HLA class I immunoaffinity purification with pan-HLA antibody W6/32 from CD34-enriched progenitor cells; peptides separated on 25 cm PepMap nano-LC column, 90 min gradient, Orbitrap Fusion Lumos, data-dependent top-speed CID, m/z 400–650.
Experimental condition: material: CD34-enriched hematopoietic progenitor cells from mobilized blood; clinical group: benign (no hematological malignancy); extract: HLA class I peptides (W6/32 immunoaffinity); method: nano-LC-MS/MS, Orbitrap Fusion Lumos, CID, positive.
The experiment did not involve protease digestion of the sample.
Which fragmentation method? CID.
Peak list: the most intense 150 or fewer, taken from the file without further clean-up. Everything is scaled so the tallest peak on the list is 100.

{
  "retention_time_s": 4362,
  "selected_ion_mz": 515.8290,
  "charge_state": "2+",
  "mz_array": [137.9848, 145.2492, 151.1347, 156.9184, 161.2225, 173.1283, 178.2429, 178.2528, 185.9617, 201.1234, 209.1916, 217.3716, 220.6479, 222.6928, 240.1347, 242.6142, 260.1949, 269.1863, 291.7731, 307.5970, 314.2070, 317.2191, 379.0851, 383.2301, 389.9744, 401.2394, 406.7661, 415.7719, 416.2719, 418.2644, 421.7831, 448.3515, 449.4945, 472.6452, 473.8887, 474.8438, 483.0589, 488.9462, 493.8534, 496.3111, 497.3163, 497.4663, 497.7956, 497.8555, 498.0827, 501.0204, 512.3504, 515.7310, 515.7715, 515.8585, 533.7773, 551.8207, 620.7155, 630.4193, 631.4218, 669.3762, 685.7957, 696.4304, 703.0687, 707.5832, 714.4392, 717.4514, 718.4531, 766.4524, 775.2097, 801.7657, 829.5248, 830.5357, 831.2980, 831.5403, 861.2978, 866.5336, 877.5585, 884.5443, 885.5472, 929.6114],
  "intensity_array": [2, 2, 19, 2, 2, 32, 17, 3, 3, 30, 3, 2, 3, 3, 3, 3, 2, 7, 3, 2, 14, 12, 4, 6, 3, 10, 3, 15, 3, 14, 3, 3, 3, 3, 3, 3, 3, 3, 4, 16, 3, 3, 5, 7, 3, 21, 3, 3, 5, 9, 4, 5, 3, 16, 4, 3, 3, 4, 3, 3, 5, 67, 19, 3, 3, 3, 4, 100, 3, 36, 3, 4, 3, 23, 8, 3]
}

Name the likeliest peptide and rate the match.
TVLSELKLK
Posterior probability: 0.95
Next best: -

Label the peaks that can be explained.
173.13 [a2], 201.12 [b2], 260.19 [y2], 314.21 [b3], 383.23 [b4-H2O], 401.24 [b4], 406.77 [y7-H2O++], 415.77 [y7++], 416.27 [y7++ isotope], 630.42 [y5], 631.42 [y5 isotope], 717.45 [y6], 718.45 [y6 isotope], 830.54 [y7], 831.54 [y7 isotope], 866.53 [b8-H2O], 884.54 [b8], 885.55 [b8 isotope], 929.61 [y8]

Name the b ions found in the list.
b2, b3, b4 and b8.

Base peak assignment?
m/z 830.5357 is y7: the last 7 residues (LSELKLK), charge 1+.